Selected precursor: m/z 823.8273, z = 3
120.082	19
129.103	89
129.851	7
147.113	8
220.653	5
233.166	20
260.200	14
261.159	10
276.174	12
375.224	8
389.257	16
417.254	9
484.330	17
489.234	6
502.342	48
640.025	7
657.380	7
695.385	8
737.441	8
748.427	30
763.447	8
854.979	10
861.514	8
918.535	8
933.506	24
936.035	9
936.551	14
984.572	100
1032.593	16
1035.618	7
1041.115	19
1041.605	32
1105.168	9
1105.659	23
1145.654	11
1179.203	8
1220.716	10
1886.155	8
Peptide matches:
1. IFKLPGLAQLDKLVGQPYLDLK [90%]
Molecular formula: C118H193N27O30 | Cleavages seen: 10 of 21 | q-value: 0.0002 | Source protein: IMP cyclohydrolase (C3Y92_18775, A0A4P6I548) | Location: 200-221 | Stretches of unproven order: I1-F2, G6-K12, L13-V14, G15-Q16, P17-L19
Marked peaks: 984.572 [y18++], 129.103 [y1-H2O], 502.342 [b4], 748.427 [y6], 933.506 [y8], 233.166 [a2], 120.082 [F immonium], 1041.115 [y19++], 484.330 [b4-H2O], 1032.593 [y19-NH3++], 389.257 [b3], 260.200 [y2], 276.174 [internal-FK], 1145.654 [y10], 261.159 [b2], 1105.168 [y20++], 936.035 [y17++], 861.514 [b16++], 375.224 [y3], 147.113 [y1], 489.234 [internal-PYLD]

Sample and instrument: The sample: material: cells; genotype: wild type; treatment: electron donor: ethanol; dose: 20 mM; medium: sulfate basal medium with cobalt and vitamin B12; time: mid-exponential phase. Peptides were generated by digestion with trypsin. MS2 spectra: HCD, acquired on Orbitrap Exploris 480.